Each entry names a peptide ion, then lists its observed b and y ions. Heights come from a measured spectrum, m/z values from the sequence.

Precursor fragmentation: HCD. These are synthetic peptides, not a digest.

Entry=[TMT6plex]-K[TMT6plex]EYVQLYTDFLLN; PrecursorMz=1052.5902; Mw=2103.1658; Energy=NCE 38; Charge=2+
133.061: 0.03 = y1
246.145: 0.03 = y2
587.428: 0.03 = b1
610.376: 0.47 = b6^2
691.908: 0.23 = b7^2
716.471: 0.05 = b2
742.432: 0.08 = b8^2
799.945: 1.00 = b9^2
873.479: 0.08 = b10^2
879.534: 0.06 = b3
930.021: 0.01 = b11^2
978.602: 0.08 = b4
1106.661: 0.12 = b5
1219.745: 0.06 = b6
1382.808: 0.02 = b7
1598.883: 0.02 = b9
//

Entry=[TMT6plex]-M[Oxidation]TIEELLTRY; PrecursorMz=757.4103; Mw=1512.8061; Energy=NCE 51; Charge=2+
182.081: 0.05 = y1
338.182: 0.37 = y2
377.206: 0.17 = b1
439.230: 0.35 = y3
478.253: 0.28 = b2
552.314: 0.26 = y4
569.311: 0.05 = y9^2
591.337: 0.10 = b3
665.398: 0.77 = y5
720.380: 0.26 = b4
794.441: 0.47 = y6
849.423: 0.27 = b5
923.483: 0.13 = y7
1036.567: 1.00 = y8
1137.615: 0.12 = y9
//

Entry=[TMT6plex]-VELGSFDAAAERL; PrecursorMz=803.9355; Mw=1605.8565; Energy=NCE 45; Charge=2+
132.102: 0.04 = y1
288.203: 0.43 = y2
329.239: 0.86 = b1
417.246: 0.06 = y3
458.281: 1.00 = b2
488.283: 0.04 = y4
559.320: 0.05 = y5
571.365: 0.26 = b3
628.387: 0.31 = b4
630.357: 0.56 = y6
715.419: 0.37 = b5
745.384: 0.02 = y7
862.487: 0.04 = b6
892.452: 0.01 = y8
977.514: 0.34 = b7
1036.506: 0.08 = y10
1048.551: 0.07 = b8
1119.588: 0.03 = b9
1149.590: 0.04 = y11
1278.632: 0.02 = y12
1319.668: 0.02 = b11
//

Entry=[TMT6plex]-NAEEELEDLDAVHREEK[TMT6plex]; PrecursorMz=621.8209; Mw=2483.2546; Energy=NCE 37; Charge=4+
309.845: 0.02 = y5^3
344.213: 0.11 = b1
366.547: 0.02 = y7^3
376.276: 0.10 = y1
395.735: 0.08 = y4^2
404.889: 0.03 = y8^3
415.250: 0.30 = b2
442.584: 0.03 = y9^3
464.264: 0.24 = y5^2
480.926: 0.02 = y10^3
505.318: 0.05 = y2
513.798: 0.18 = y6^2
544.293: 0.56 = b3
549.317: 0.85 = y7^2
561.635: 0.01 = y12^3
606.830: 0.81 = y8^2
634.361: 0.07 = y3
663.372: 0.58 = y9^2
673.335: 0.62 = b4
720.886: 0.87 = y10^2
785.407: 0.72 = y11^2
802.378: 1.00 = b5
841.949: 0.18 = y12^2
906.470: 0.03 = y13^2
915.462: 0.13 = b6
927.521: 0.01 = y5
970.992: 0.01 = y14^2
1044.505: 0.02 = b7
1159.532: 0.06 = b8
//

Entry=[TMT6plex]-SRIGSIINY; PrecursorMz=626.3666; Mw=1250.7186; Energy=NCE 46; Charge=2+
182.081: 0.37 = y1
296.124: 0.09 = y2
317.202: 0.26 = b1
322.208: 0.17 = b4^2
365.724: 1.00 = b5^2
422.266: 0.22 = b6^2
473.303: 0.20 = b2
478.808: 0.11 = b7^2
643.409: 0.20 = b4
730.441: 0.78 = b5
843.525: 0.41 = b6
935.531: 0.07 = y8
//

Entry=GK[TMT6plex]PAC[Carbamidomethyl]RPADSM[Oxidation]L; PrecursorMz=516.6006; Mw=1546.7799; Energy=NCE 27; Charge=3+
132.102: 0.20 = y1
279.137: 0.06 = y2
292.192: 0.04 = b4^2
366.169: 0.04 = y3
415.287: 0.91 = b2
450.258: 0.13 = b6^2
534.303: 0.06 = b8^2
567.258: 0.36 = y10^2
591.816: 0.33 = b9^2
635.332: 0.59 = b10^2
649.286: 0.04 = y6
708.850: 1.00 = b11^2
965.418: 0.06 = y8
//

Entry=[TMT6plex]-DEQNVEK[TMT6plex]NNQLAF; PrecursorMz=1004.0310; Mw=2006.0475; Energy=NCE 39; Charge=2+
166.086: 0.06 = y1
237.123: 0.06 = y2
345.197: 1.00 = b1
474.240: 0.62 = b2
602.298: 0.41 = b3
651.359: 0.19 = b7^2
708.380: 0.22 = b8^2
716.341: 0.73 = b4
765.402: 0.53 = b9^2
815.410: 0.59 = b5
829.431: 0.37 = b10^2
885.973: 0.10 = b11^2
921.492: 0.04 = b12^2
944.452: 0.35 = b6
1063.610: 0.03 = y7
1192.652: 0.03 = y8
//

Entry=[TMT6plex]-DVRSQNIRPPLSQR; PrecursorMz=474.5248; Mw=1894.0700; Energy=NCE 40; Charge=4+
175.119: 0.35 = y1
300.687: 0.13 = b3^2
303.178: 0.04 = y2
344.203: 0.06 = b4^2
345.197: 1.00 = b1
349.203: 0.13 = y6^2
390.210: 0.25 = y3
400.233: 0.07 = b8^3
408.232: 0.13 = b5^2
427.254: 0.07 = y7^2
432.577: 0.04 = y11^3
444.266: 0.14 = b2
464.935: 0.01 = b10^3
465.254: 0.52 = b6^2
483.796: 0.07 = y8^2
484.611: 0.02 = y12^3
502.630: 0.02 = b11^3
503.294: 0.17 = y4
517.634: 0.65 = y13^3
521.796: 0.14 = b7^2
531.641: 0.04 = b12^3
540.817: 0.12 = y9^2
574.327: 0.04 = b13^3
599.846: 0.02 = b8^2
600.346: 0.44 = y5
604.847: 0.06 = y10^2
648.363: 0.23 = y11^2
687.399: 0.02 = b4
696.899: 0.03 = b10^2
697.399: 0.70 = y6
815.457: 0.01 = b5
929.500: 0.02 = b6
1042.584: 0.01 = b7
//

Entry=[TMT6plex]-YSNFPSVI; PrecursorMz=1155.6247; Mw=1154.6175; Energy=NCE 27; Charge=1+
393.234: 0.14 = b1
415.255: 0.08 = y4
480.266: 0.11 = b2
562.324: 0.05 = y5
594.308: 0.33 = b3
741.377: 1.00 = b4
763.398: 0.01 = y7
838.430: 0.04 = b5
925.462: 0.16 = b6
1024.530: 0.36 = b7
//

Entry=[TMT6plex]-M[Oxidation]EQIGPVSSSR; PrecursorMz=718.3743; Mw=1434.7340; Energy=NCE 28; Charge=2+
175.119: 0.60 = y1
262.151: 0.13 = y2
349.183: 0.14 = y3
377.206: 0.60 = b1
436.215: 0.29 = y4
506.248: 0.52 = b2
632.336: 0.27 = y6
634.307: 0.41 = b3
689.358: 1.00 = y7
747.391: 0.63 = b4
802.442: 0.28 = y8
804.412: 0.34 = b5
930.500: 0.43 = y9
1059.543: 0.30 = y10
1087.566: 0.09 = b8
1261.630: 0.12 = b10
//

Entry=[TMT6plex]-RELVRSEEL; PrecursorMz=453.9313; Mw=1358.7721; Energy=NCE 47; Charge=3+
132.102: 1.00 = y1
193.639: 0.92 = b1^2
258.161: 0.87 = b2^2
261.145: 0.02 = y2
314.703: 0.64 = b3^2
364.237: 0.44 = b4^2
386.271: 0.15 = b1
442.287: 0.11 = b5^2
485.803: 0.09 = b6^2
515.314: 0.16 = b2
550.325: 0.04 = b7^2
628.398: 0.12 = b3
633.320: 0.05 = y5
727.466: 0.14 = b4
732.389: 0.20 = y6
845.473: 0.07 = y7
974.515: 0.06 = y8
//

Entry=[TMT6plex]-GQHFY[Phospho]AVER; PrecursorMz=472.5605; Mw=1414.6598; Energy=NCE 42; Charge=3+
175.119: 0.48 = y1
276.658: 0.25 = b3^2
287.192: 0.36 = b1
304.162: 0.13 = y2
350.192: 0.11 = b4^2
403.230: 0.08 = y3
415.250: 1.00 = b2
432.686: 0.01 = y6^2
471.707: 0.23 = b5^2
474.267: 0.30 = y4
501.216: 0.03 = y7^2
507.226: 0.03 = b6^2
552.309: 0.30 = b3
717.297: 0.24 = y5
864.365: 0.13 = y6
//

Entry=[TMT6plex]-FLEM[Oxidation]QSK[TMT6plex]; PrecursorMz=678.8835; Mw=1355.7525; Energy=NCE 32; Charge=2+
369.704: 0.01 = y4^2
376.276: 0.38 = y1
377.239: 1.00 = b1
463.308: 0.44 = y2
490.323: 0.62 = b2
591.366: 0.73 = y3
619.365: 0.90 = b3
738.402: 0.22 = y4
766.401: 0.08 = b4
867.444: 0.20 = y5
894.459: 0.08 = b5
980.528: 0.24 = y6
//

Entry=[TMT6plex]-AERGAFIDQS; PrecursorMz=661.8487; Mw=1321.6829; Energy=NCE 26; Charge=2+
234.108: 0.01 = y2
349.135: 0.02 = y3
430.250: 0.01 = b2
431.243: 0.02 = b6^2
487.785: 0.03 = b7^2
545.298: 1.00 = b8^2
586.351: 0.02 = b3
609.327: 0.23 = b9^2
861.478: 0.02 = b6
974.562: 0.04 = b7
1089.589: 0.05 = b8
//